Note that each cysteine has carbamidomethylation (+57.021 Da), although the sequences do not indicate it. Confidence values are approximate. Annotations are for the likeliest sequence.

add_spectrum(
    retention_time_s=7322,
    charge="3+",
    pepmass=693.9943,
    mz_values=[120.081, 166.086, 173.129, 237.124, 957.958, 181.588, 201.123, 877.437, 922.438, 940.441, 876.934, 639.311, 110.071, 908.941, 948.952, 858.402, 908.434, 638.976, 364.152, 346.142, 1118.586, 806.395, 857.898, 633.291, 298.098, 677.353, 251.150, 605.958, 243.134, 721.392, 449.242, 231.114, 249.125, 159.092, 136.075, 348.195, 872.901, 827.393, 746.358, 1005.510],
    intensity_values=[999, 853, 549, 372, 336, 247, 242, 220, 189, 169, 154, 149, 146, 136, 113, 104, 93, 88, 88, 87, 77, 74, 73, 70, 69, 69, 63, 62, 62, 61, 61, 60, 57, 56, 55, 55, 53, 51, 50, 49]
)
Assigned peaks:
- y1+ +F, 166.086
- y2+ +A, 237.124
- y5+ +HCV, 633.291
- y6+ +L, 746.358
- y16++, 940.441
- b2+ +SL, 201.123
- b3+ +F, 348.195
- b4+ +T, 449.242
- b6+ +DL, 677.353
- b7+ +E, 806.395
- b8+ +A, 877.437
- b15++, 872.901
- b16++ +V, 922.438
- b17++ +A, 957.958
- y15-H2O++, 857.898
- y15-NH3++, 858.402
- b17-H2O++, 948.952
- a2+, 173.129
- int FT-H2O, 231.114
- int LE, 243.134
- int FT, 249.125
- int LH, 251.150
- int HC, 298.098
- int FTD-H2O, 346.142
- int FTD, 364.152
- imm. H, 110.071
- imm. F, 120.081
Interpretation: SLFTDLEAENDVLHCVAF, near certain, 99%
Formula: C92H138N22O31S | Theoretical neutral mass: 2078.9619 Da | Precursor mass error: -0.4 ppm | Share of listed intensity explained: 81% | Source protein: Alpha-2-macroglobulin (A2M, P01023) | Protein positions: 72-89 | Neutral mass: 2078.961 Da | Specificity: one end was not made by the enzyme | Residues whose order the peaks leave open: S1-L2, D5-L6, E9-V12, H14-C15

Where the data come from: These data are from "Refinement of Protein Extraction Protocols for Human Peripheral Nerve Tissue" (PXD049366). Organism of origin: Homo sapiens. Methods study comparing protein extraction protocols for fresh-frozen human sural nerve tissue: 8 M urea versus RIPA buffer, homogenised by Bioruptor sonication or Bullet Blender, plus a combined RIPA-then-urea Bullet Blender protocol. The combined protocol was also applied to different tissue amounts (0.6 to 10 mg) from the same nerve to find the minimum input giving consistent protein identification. Conditions of this sample: material: sural nerve tissue, fresh frozen; extract: RIPA buffer, Bullet Blender. Peptides were produced with trypsin as the protease. The instrument was Orbitrap Eclipse, and the fragmentation method was HCD.